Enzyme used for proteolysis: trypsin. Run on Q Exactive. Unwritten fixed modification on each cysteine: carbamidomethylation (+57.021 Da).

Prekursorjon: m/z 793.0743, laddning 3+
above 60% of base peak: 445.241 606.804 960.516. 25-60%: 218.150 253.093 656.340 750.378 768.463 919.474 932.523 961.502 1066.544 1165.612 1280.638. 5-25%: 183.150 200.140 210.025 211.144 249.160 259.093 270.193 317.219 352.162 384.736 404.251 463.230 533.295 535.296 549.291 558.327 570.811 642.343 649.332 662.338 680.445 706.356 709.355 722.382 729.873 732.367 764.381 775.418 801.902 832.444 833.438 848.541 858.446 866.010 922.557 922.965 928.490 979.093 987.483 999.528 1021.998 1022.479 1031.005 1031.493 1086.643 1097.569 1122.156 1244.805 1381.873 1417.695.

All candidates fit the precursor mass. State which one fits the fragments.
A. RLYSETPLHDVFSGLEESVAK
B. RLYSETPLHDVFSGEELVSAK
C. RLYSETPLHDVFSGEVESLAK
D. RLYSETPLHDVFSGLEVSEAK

A

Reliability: very high
Ions assigned: 218.150 is y2; 317.219 is y3; 404.251 is y4; 533.295 is y5; 662.338 is y6; 775.418 is y7; 832.444 is y8; 919.474 is y9; 1066.544 is y10; 1165.612 is y11; 1280.638 is y12; 1417.695 is y13; 709.355 is y13(2+); 270.193 is b2; 649.332 is b5; 750.378 is b6; 960.516 is b8; 1097.569 is b9; 549.291 is b9(2+); 606.804 is b10(2+); 656.340 is b11(2+); 729.873 is b12(2+); 801.902 is b14(2+); 858.446 is b15(2+); 922.965 is b16(2+); 987.483 is b17(2+); 1031.005 is b18(2+); 200.140 is y2-18; 732.367 is b6-18; 764.381 is b13-18(2+); 1021.998 is b18-18(2+); 1022.479 is b18-17(2+); 722.382 is a6; 932.523 is a8; 183.150 is int. PL-28; 211.144 is int. PL; 253.093 is int. HD; 259.093 is int. EE; 352.162 is int. HDV; 463.230 is int. PLHD